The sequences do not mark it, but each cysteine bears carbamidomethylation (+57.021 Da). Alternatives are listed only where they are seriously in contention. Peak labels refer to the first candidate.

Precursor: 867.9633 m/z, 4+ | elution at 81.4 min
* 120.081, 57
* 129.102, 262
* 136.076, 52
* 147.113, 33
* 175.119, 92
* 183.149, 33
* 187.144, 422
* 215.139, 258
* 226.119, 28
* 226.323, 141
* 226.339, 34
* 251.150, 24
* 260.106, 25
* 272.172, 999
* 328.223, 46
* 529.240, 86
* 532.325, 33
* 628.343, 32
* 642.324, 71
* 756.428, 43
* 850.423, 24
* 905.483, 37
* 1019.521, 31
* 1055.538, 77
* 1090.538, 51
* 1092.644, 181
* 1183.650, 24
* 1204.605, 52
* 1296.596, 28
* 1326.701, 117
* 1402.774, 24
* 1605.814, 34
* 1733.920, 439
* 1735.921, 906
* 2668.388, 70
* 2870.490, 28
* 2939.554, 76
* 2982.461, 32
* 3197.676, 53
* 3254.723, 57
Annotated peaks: y1+ (175.119), y2+ (272.172), y5+ (628.343), y6+ (756.428), y12+ (1326.701), y16++ (905.483), y25+ (2939.554), y28+ (3254.723), b2+ (215.139), b3+ (328.223), b12+ (1402.774), b28+ (3197.676), a2+ (187.144), Imm-Y (136.076)
Candidates, best first: {"TLLSDPTYRELIEQLQNKPSDLGTKLQDPR": "90%"}
Mods: none
Calculated mass: 3467.8260 Da
Intensity explained: 45%
Bond coverage: 10 of 29
Source protein: Stress-induced-phosphoprotein 1 (Stip1, O35814)
Species: Rattus norvegicus

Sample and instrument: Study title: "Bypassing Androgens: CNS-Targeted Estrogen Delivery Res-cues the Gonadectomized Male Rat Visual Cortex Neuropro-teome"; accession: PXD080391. Species: Rattus norvegicus. Recorded for this sample: strain: Brown Norway; material: visual cortex. Enzymatic digestion was performed using trypsin. The peptides were measured on Orbitrap Exploris 480.